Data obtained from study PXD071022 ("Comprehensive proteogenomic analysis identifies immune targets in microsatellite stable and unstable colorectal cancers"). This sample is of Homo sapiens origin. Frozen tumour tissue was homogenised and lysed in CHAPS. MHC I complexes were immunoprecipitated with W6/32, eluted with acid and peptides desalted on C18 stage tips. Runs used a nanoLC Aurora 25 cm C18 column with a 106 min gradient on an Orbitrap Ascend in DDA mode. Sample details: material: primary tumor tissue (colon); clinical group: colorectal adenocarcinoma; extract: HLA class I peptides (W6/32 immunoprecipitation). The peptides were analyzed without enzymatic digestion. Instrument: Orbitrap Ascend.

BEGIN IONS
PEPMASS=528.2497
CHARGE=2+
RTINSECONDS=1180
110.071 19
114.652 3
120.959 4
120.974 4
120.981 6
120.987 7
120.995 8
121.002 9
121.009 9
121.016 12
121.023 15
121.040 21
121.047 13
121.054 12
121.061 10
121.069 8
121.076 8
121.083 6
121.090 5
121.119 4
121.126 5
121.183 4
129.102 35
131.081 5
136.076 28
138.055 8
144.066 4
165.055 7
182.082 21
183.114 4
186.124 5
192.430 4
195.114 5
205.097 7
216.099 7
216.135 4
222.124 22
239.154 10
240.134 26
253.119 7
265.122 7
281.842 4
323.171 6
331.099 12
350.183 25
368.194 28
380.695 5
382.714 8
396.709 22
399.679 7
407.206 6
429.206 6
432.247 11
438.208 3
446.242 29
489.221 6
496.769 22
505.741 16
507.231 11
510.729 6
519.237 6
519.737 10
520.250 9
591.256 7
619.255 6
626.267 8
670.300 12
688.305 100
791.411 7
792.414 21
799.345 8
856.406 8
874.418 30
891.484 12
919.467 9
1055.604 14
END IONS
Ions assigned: y1+ +Y (182.082), y5+ (591.256), y6+ +P (688.305), b2+ +[Gln->pyro-Glu]-QK (240.134), b3+ +Q (368.194), b7++ (380.695), b8+ +N (874.418), y6-H2O+ (670.300), y7-NH3+ (799.345), y7-H2O++ (399.679), b2-H2O+ (222.124), b3-H2O+ (350.183), b8-H2O+ (856.406), b8-NH3++ (429.206), parent-NH3++ (519.737), int. TN (216.099), int. PGHTN (507.231), imm(H) (110.071), imm(Y) (136.076)
Candidates:
#1 [Gln->pyro-Glu]-QKQPGHTNY (prob. 99%)
Mods: cyclisation to pyroglutamate on the N-terminus; Chemical formula: C46H66N14O15; Monoisotopic mass: 1054.4832 Da; Precursor mass error: +1.6 ppm; Intensity explained: 42%; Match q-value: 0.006; Source protein: Retinoic acid-induced protein 1 (RAI1, Q7Z5J4); Residues: 1523-1531; Precursor neutral mass: 1054.485 Da
Probably mixed in: HQREIQVM[Oxidation], 2+, precursor 528.77. Ions: y2+ (265.122), y6+ (791.411), b6+ (792.414), b7+ (891.484), y7+ (919.467)